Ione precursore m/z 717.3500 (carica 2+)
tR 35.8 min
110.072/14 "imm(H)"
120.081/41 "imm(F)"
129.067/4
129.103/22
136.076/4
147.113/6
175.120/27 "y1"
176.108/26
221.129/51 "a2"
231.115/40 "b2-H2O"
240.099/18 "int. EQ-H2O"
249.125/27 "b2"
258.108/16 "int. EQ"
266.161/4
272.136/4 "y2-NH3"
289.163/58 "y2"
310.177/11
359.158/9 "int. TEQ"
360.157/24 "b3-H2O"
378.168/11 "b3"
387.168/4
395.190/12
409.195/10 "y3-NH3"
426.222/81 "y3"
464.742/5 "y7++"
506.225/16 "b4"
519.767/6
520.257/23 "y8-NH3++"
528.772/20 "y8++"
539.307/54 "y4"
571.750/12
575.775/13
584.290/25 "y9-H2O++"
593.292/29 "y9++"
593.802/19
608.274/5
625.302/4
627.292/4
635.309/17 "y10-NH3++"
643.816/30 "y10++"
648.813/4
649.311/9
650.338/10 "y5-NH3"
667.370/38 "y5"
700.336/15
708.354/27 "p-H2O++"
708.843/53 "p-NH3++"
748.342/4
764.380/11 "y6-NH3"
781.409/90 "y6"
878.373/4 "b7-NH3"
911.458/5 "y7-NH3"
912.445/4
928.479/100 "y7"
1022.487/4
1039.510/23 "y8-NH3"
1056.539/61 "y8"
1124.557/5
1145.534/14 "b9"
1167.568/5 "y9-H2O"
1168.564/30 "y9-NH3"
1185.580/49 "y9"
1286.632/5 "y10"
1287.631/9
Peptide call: FTEQFNQLHNR, 0.99
Calculated mass: 1432.6848 Da
Error: +0.5 ppm
Intensity explained: 85%
From protein: Cyclin-dependent kinase 18 (CDK18, Q07002)
Residues: 30-40
Order not fixed by the main ion series: none

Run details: Taxon: Homo sapiens. The fragments were produced by HCD.